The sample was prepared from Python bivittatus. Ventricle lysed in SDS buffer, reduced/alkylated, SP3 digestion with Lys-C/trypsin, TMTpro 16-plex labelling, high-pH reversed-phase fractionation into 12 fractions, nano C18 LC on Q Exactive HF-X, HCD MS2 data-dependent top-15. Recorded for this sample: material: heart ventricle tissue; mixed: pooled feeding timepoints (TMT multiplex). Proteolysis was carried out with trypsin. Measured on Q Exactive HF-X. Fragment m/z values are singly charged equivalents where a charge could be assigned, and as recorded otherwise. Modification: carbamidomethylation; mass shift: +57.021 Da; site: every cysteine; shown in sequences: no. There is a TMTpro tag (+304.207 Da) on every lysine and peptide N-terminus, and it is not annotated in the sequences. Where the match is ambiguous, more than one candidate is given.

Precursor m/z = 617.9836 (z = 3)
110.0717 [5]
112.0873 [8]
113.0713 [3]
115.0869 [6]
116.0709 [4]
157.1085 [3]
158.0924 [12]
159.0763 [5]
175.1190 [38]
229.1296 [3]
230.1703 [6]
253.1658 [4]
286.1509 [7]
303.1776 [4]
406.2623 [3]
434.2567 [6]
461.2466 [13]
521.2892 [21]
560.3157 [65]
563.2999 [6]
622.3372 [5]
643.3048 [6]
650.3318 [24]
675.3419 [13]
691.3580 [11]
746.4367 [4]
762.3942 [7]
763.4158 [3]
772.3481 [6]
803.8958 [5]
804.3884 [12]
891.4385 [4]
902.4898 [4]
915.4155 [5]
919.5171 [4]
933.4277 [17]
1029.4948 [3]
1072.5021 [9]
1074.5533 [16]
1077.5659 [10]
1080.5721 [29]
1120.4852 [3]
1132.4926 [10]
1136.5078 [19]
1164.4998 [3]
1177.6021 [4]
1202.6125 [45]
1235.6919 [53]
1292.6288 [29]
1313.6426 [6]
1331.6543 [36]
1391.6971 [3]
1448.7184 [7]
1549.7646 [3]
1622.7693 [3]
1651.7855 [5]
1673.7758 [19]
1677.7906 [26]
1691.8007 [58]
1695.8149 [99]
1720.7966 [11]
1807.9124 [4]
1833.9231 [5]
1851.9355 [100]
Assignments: imm R-NH3 (112.0873) | y1-H2O (157.1085) | y1-NH3 (158.0924) | internal GT (159.0763) | y1 (175.1190) | y2-NH3 (229.1296) | y3-NH3 (286.1509) | y3 (303.1776) | b1 (406.2623) | y5 (461.2466) | b2 (521.2892) | y6 (560.3157) | a3 (622.3372) | b3 (650.3318) | y7 (675.3419) | b4 (763.4158) | b12^2 (803.8958) | y8 (804.3884) | b5-NH3 (902.4898) | y9-H2O (915.4155) | b5 (919.5171) | y9 (933.4277) | y10-NH3 (1072.5021) | b7 (1177.6021) | y11 (1202.6125) | b8 (1292.6288) | y12-H2O (1313.6426) | y12 (1331.6543) | b9 (1391.6971) | b10 (1448.7184) | b11 (1549.7646) | precursor (1851.9355)
What it could be:
1) TDELREEDVGTGAR | 0.99
Theoretical neutral mass: 1850.9295 Da
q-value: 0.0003
Species: Python bivittatus
Observed mass: 1850.929 Da
Stretches of unproven order: none